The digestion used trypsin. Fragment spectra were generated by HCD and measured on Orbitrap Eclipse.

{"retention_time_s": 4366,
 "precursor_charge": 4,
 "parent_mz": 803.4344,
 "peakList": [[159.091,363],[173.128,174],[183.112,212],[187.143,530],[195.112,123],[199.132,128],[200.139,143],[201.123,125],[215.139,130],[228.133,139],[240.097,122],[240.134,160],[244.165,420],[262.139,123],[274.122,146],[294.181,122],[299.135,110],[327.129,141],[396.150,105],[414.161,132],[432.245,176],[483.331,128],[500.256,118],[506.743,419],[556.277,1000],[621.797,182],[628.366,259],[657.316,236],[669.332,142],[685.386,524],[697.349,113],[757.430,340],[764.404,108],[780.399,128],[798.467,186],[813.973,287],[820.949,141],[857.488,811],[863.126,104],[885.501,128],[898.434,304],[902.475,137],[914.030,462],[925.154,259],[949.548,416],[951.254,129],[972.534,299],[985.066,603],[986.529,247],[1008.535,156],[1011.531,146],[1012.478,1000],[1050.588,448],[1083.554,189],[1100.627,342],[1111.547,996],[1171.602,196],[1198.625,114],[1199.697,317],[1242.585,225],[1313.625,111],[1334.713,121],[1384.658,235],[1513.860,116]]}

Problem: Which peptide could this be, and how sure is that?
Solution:
1. (pyro)-QSGASVRTQNVMAALSISNIVKSSLGPVGLDK: 99%

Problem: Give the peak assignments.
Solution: int. LS-28 = 173.128 | int. LS-18 = 183.112 | int. NI-28 = 200.139 | int. LS = 201.123 | int. NI = 228.133 | y2 = 262.139 | int. MAA = 274.122 | a4 = 299.135 | b4 = 327.129 | b5-18 = 396.150 | b5 = 414.161 | y4 = 432.245 | int. RTQN = 500.256 | b10^2+ = 506.743 | b11^2+ = 556.277 | b12^2+ = 621.797 | y6 = 628.366 | b13^2+ = 657.316 | b7 = 669.332 | y7 = 685.386 | y15^2+ = 757.430 | y8 = 798.467 | y16^2+ = 813.973 | y17^2+ = 857.488 | y9 = 885.501 | b9 = 898.434 | y18^2+ = 914.030 | y19^2+ = 949.548 | y10 = 972.534 | y20^2+ = 985.066 | b10 = 1012.478 | y21^2+ = 1050.588 | a11 = 1083.554 | y11 = 1100.627 | b11 = 1111.547 | y12 = 1199.697 | b12 = 1242.585 | b13 = 1313.625 | b14 = 1384.658 | y15 = 1513.860

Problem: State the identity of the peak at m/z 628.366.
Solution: m/z 628.366 is due to y6, that is, the last 6 residues (PVGLDK), charge 1+.